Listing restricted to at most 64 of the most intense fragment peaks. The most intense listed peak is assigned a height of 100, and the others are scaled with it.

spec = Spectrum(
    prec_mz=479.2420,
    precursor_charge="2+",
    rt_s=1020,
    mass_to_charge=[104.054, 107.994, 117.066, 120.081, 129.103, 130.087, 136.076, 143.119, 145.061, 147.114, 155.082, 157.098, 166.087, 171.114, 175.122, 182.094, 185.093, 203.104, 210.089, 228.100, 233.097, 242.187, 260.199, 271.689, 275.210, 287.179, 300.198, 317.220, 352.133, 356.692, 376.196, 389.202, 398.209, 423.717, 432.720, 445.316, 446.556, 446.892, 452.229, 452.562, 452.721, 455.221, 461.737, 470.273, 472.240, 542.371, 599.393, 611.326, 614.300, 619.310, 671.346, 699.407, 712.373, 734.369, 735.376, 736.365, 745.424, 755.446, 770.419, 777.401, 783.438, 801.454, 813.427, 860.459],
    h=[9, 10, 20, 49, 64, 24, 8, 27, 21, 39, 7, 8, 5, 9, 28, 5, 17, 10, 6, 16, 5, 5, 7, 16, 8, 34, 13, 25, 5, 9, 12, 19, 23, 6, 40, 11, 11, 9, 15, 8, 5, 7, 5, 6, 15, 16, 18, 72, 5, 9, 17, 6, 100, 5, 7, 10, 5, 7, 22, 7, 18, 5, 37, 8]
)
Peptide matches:
1. GSTTMYGLK (0.99)
Modified residues: none | Monoisotopic mass: 956.4637 Da | Precursor error: +6.0 ppm | Cleavages seen: 6 of 8 | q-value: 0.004 | Order taken from the database: G1-S2, M5-Y6
What each peak is: 147.114: y1 | 260.199: y2 | 317.220: y3 | 611.326: y5 | 712.373: y6 | 356.692: y6++ | 813.427: y7 | 145.061: b2 | 129.103: y1-H2O | 130.087: y1-NH3 | 242.187: y2-H2O | 300.198: y3-NH3 | 398.209: y7-H2O++ | 228.100: b3-H2O | 117.066: a2 | 352.133: MYG internal | 104.054: Imm-M | 136.076: Imm-Y

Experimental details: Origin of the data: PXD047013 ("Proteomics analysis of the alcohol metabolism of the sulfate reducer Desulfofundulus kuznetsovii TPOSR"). Organism(s): Desulfofundulus sp. TPOSR. Experimental condition: strain: TPOSR (DSM 110707); genome: GCF_011393055.1; material: cells; treatment: methanol (20 mM) as electron donor; time: mid-exponential phase. The digest was prepared with trypsin. The fragmentation method was HCD, and the measurements were made on Orbitrap Exploris 480.